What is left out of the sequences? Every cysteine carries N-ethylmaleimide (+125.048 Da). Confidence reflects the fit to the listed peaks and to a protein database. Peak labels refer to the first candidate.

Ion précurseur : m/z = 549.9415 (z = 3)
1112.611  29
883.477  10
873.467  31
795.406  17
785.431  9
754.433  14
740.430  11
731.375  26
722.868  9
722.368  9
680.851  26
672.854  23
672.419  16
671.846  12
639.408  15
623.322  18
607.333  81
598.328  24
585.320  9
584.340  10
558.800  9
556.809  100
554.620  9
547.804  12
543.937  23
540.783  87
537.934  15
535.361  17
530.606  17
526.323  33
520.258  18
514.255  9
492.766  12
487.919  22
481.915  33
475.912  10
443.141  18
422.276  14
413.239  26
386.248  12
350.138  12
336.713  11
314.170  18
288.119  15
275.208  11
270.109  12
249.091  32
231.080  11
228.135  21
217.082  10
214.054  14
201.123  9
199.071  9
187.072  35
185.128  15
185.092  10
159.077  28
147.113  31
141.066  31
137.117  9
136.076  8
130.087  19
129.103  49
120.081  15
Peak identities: 120.081 is imm. F, 129.103 is y(1)-H2O, 130.087 is y(1)-NH3, 147.113 is y(1), 159.077 is a(2), 187.072 is b(2), 199.071 is internal DT-H2O, 217.082 is internal DT, 231.080 is internal TM[Oxidation]-H2O, 249.091 is internal TM[Oxidation], 270.109 is b(3)-H2O, 275.208 is y(2), 288.119 is b(3), 336.713 is y(5) 2+, 350.138 is internal TM[Oxidation]T, 386.248 is y(6) 2+, 422.276 is y(3), 487.919 is y(12) 3+, 535.361 is y(4), 543.937 is p-H2O 3+, 547.804 is y(9)-H2O 2+, 556.809 is y(9) 2+, 598.328 is y(10)-H2O 2+, 607.333 is y(10) 2+, 671.846 is y(11)-H2O 2+, 672.419 is y(5), 680.851 is y(11) 2+, 722.368 is y(12)-H2O 2+, 722.868 is y(12)-NH3 2+, 731.375 is y(12) 2+, 1112.611 is y(9)
Sequences that fit:
1. ADTM[Oxidation]TPDEVHLFKK - near certain
PTMs: oxidation on M4
Chemical formula: C72H114N18O24S
Theoretical neutral mass: 1646.7974 Da
Error: +3.2 ppm
Matched intensity: 55%
Bond coverage: 10 of 13
Protein match: Protein peanut (pnut, P40797)
Protein positions: 289-302
Organism: Drosophila melanogaster
Observed mass: 1646.803 Da
Order not shown by the fragments: A1-D2, P6-E8

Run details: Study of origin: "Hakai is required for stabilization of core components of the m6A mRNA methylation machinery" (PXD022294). Sample species: Drosophila melanogaster. Recorded for this sample: strain: S2R+; material: cells; silac mix: Hakai knockdown (heavy) vs lacZ control knockdown (light), forward. Proteins were digested with trypsin. Acquisition details: instrument Q Exactive Plus, fragmentation HCD.